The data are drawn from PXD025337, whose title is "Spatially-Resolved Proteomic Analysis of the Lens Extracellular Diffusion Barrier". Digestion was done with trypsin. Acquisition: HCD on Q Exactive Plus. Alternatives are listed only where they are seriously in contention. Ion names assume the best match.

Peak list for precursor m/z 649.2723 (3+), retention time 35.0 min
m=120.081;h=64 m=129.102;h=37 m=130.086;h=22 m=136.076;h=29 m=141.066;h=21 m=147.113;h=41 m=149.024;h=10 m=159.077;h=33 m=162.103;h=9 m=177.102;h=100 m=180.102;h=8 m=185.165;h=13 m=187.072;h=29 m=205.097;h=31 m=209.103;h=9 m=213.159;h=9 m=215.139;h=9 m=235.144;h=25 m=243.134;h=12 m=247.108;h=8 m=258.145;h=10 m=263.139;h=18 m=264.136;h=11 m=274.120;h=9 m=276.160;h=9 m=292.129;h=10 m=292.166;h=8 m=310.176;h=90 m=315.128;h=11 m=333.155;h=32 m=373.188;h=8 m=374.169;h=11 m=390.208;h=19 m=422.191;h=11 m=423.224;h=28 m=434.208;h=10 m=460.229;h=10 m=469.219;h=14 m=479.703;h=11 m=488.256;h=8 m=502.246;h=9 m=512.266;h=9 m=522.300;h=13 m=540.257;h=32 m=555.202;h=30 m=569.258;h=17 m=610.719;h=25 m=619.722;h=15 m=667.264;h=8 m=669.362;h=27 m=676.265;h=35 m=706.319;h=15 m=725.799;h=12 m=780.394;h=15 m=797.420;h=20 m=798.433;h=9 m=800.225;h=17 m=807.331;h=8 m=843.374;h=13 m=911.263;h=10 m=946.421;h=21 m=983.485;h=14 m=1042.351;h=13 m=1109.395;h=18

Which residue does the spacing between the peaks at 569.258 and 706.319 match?
The distance between the peaks is 137.061, which fits the residue mass of histidine (H), 137.059.

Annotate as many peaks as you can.
177.102 = a_2, 310.176 = y_2, 120.081 = F immonium, 147.113 = y_1, 129.102 = y_1-H2O, 676.265 = y_11++, 333.155 = b_3, 205.097 = b_2, 555.202 = y_9++, 136.076 = Y immonium, 610.719 = y_10-H2O++, 235.144 = internal-YV-CO, 130.086 = y_1-NH3, 263.139 = internal-YV, 1109.395 = y_9, 569.258 = y_5, 619.722 = y_10++, 706.319 = y_6, 185.165 = internal-VL-CO, 843.374 = y_7, 725.799 = y_12++, 243.134 = internal-LE, 422.191 = y_7++, 264.136 = internal-QY-CO, 479.703 = y_8++, 292.129 = internal-QY, 213.159 = internal-VL, 215.139 = internal-LE-CO, 292.166 = y_2-H2O, 807.331 = y_13++, 667.264 = y_11-H2O++

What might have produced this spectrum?
- GFQYVLEC(triox)DHHSGDYK 0.90